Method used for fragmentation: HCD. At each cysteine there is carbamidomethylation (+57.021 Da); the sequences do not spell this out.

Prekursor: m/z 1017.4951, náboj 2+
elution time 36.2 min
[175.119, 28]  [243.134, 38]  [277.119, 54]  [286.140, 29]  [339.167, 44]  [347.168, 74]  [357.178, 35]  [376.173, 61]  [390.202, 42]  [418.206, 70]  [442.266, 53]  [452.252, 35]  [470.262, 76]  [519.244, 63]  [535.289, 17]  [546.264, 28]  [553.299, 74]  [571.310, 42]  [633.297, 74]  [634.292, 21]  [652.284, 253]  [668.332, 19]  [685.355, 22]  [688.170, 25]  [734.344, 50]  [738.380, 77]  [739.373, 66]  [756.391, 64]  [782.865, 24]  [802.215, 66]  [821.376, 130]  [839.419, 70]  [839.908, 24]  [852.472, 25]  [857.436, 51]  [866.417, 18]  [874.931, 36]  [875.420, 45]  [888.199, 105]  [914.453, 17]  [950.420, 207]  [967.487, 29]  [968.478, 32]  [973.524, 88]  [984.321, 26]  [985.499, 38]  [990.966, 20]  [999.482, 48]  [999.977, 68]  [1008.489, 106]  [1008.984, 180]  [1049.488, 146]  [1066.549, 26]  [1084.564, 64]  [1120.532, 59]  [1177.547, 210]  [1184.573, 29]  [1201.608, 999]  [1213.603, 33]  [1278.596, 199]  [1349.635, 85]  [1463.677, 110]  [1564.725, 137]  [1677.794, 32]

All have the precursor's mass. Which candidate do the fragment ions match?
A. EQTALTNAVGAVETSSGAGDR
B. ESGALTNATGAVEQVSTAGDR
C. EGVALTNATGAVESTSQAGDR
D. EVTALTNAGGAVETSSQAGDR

C fits best. Match counts for b and y ions: 5 for A, 4 for B, 29 for C and 15 for D.

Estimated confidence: 99%
Ions assigned: y1 = 175.119; y3 = 347.168; y4 = 418.206; y5 = 546.264; y6 = 633.297; y7 = 734.344; y8 = 821.376; y9 = 950.420; y10 = 1049.488; y11 = 1120.532; y12 = 1177.547; y13 = 1278.596; y14 = 1349.635; y15 = 1463.677; y16 = 1564.725; y16++ = 782.865; y17 = 1677.794; y18++ = 874.931; b3 = 286.140; b4 = 357.178; b5 = 470.262; b6 = 571.310; b7 = 685.355; b8 = 756.391; b9 = 857.436; b10 = 914.453; b11 = 985.499; b12 = 1084.564; b13 = 1213.603; y18-NH3++ = 866.417; b4-H2O = 339.167; b5-H2O = 452.252; b6-H2O = 553.299; b7-NH3 = 668.332; b8-H2O = 738.380; b11-H2O = 967.487; b11-NH3 = 968.478; b12-H2O = 1066.549; a5 = 442.266; parent-H2O++ = 1008.489; parent-NH3++ = 1008.984